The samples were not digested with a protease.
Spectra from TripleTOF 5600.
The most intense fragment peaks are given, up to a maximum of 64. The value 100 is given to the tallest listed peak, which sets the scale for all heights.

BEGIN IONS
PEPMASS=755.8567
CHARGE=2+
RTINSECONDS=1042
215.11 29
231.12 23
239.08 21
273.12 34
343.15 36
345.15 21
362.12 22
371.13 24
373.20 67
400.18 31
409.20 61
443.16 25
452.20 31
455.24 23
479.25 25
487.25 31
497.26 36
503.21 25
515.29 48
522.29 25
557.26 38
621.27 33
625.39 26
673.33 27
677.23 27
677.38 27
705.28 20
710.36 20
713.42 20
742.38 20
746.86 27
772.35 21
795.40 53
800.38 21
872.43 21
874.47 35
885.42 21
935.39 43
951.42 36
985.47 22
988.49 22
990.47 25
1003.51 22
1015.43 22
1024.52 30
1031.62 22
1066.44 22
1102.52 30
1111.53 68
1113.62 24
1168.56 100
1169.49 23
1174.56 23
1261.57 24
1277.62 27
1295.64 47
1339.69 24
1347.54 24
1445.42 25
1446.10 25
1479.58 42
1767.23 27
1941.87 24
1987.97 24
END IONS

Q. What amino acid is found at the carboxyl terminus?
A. F = phenylalanine.

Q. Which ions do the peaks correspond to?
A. 1168.56: y11+ | 1111.53: y10+ | 409.20: y3+ | 795.40: y7+ | 343.15: b3+ | 273.12: internal-QGS | 400.18: b4+ | 1102.52: b11+ | 1024.52: y9+ | 746.86: p-H2O++ | 673.33: b13++ | 522.29: y4+

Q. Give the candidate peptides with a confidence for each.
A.
#1 DVQGSTQDSAIKDF (confident, 99%)

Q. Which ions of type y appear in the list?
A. y3, y4, y7, y9, y10 and y11.